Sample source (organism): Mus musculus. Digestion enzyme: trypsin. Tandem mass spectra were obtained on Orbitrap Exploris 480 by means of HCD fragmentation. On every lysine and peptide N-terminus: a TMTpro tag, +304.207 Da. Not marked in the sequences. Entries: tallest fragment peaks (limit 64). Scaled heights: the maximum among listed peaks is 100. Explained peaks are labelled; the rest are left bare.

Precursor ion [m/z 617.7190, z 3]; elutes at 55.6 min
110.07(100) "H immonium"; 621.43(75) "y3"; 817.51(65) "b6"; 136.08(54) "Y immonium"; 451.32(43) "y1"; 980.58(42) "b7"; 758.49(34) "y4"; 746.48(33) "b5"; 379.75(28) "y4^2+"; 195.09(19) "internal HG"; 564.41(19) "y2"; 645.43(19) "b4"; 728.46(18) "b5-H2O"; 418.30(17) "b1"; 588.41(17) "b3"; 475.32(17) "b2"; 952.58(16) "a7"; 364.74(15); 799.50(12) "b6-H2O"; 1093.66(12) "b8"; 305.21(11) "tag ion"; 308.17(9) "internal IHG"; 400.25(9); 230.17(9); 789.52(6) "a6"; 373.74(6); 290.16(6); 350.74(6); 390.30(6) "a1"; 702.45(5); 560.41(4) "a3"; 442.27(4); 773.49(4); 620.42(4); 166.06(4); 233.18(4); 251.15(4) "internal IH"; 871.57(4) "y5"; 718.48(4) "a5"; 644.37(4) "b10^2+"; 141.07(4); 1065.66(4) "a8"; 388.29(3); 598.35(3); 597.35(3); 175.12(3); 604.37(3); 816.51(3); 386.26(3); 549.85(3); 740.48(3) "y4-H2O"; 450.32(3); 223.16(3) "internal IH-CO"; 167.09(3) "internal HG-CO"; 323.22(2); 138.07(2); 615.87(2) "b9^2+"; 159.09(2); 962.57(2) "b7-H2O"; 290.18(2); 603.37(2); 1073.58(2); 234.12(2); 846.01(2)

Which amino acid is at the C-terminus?
K (lysine).

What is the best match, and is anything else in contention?
LGLGTAYIHGIK
Reliability: secure, 99%

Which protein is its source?
Dolichol-phosphate mannosyltransferase subunit 1 (Dpm1, O70152), residues 96 to 107.